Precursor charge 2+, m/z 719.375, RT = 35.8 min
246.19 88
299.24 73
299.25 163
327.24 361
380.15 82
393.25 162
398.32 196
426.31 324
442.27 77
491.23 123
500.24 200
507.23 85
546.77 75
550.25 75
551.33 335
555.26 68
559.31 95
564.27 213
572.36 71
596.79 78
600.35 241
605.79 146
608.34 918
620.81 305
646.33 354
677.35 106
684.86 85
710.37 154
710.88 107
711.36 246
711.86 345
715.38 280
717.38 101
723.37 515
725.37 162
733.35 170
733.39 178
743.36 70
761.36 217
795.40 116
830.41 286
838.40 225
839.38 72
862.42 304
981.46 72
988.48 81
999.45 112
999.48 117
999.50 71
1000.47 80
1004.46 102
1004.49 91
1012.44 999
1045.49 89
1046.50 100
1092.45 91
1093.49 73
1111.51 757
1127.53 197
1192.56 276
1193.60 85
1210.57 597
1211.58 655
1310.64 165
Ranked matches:
1) KVVVC(+71.04)DN(+0.98)GTGFVK (0.99)
Molecular formula: C63H104N16O20S | Theoretical neutral mass: 1436.7334 Da | Explained intensity: 59% | Backbone bonds with an ion: 10 of 12 | Protein: Actin-related protein 2 (ACTR2, P61160) | Position in protein: 7-19 | Organism: Homo sapiens | Neutral mass: 1436.735 Da | Stretches of unproven order: K1-V2, G8-T9
Identified fragments:
| m/z | ion |
|---|---|
| 246.19 | y2 |
| 299.24 | a3 |
| 327.24 | b3 |
| 393.25 | y3 |
| 398.32 | a4 |
| 426.31 | b4 |
| 572.36 | a5 |
| 596.79 | b11++ |
| 600.35 | b5 |
| 605.79 | y11++ |
| 608.34 | y6 |
| 646.33 | b12++ |
| 710.37 | precursor-H2O++ |
| 715.38 | b6 |
| 723.37 | y7 |
| 830.41 | b7 |
| 838.40 | y8 |
| 988.48 | b9 |
| 1012.44 | y9 |
| 1045.49 | b10 |
| 1093.49 | y10-H2O |
| 1111.51 | y10 |
| 1192.56 | b11 |
| 1210.57 | y11 |
| 1211.58 | y11 isotope |

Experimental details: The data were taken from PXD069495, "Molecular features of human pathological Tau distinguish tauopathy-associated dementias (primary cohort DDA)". The sample derives from Homo sapiens. Recorded for this sample: material: cerebral cortex; clinical group: chronic traumatic encephalopathy; extract: sarkosyl-insoluble fraction. Protein cleavage by trypsin. The experiment used timsTOF Pro as its mass spectrometer.